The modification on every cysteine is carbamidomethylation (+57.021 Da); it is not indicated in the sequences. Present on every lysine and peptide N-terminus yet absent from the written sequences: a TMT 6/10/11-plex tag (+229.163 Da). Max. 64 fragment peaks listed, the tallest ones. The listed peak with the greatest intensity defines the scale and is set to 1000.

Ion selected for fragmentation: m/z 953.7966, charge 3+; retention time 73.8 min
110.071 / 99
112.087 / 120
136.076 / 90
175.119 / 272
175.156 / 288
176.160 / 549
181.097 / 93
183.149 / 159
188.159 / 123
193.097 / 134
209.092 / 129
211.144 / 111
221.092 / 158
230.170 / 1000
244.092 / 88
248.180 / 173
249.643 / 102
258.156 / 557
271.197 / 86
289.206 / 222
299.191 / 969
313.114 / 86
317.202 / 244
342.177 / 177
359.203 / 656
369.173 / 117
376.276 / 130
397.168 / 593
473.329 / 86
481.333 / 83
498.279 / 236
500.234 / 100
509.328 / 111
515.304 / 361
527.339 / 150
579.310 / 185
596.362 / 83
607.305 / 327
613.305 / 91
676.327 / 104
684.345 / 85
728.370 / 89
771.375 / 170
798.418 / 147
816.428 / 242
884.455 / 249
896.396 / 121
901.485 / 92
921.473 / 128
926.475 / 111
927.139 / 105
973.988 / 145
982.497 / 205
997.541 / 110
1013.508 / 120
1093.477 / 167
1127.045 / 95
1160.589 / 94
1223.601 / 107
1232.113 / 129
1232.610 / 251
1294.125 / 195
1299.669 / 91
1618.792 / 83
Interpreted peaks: 112.09 (imm(R-NH3)) | 175.12 (y1) | 183.15 (internal PI-CO) | 211.14 (internal PI) | 230.17 (whole tag) | 244.09 (internal DQ) | 249.64 (y4-NH3²⁺) | 258.16 (y4²⁺) | 342.18 (y3-NH3) | 359.20 (y3) | 369.17 (a1) | 397.17 (b1) | 498.28 (y4-NH3) | 500.23 (internal PISSD) | 509.33 (b3-H3PO4) | 515.30 (y4) | 579.31 (a3) | 596.36 (b4-H3PO4) | 607.31 (b3) | 613.31 (y5-NH3) | 676.33 (b4-H2O) | 684.35 (y6-NH3) | 771.38 (y7-NH3) | 798.42 (b6-H3PO4) | 884.46 (y8-NH3) | 896.40 (b6) | 901.49 (y8) | 926.48 (b7-H3PO4) | 973.99 (y18-NH3²⁺) | 982.50 (y18²⁺) | 997.54 (y9-NH3) | 1013.51 (b8-H3PO4) | 1093.48 (b8-H2O) | 1127.05 (y21²⁺) | 1223.60 (y23-NH3²⁺) | 1232.11 (y23²⁺) | 1232.61 (y23²⁺ M+1) | 1299.67 (y12-NH3) | 1618.79 (y15-NH3)
Assignment: S[Phospho]PISSDQSLSMTSNTILSADRPSR
Estimated confidence: probable
Other contenders: -
PTMs: phosphorylation on S1; Calculated monoisotopic mass: 2858.3684 Da; Mass error: -0.2 ppm; Explained intensity: 63%; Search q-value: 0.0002; Measured neutral mass: 2858.368 Da; Order not fixed by the main ion series: P2-I3, S4-D6, Q7-I16, L17-D20, P22-S23

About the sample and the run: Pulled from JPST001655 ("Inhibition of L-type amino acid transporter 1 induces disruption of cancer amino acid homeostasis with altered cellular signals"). The sample was sourced from Homo sapiens. Experimental condition: material: biliary tract cancer cells; strain: KKU-213; time: 30 min; extract: Fe(III)-IMAC phosphopeptide enrichment. The proteins had been digested by trypsin. The experiment used Q Exactive as its mass spectrometer.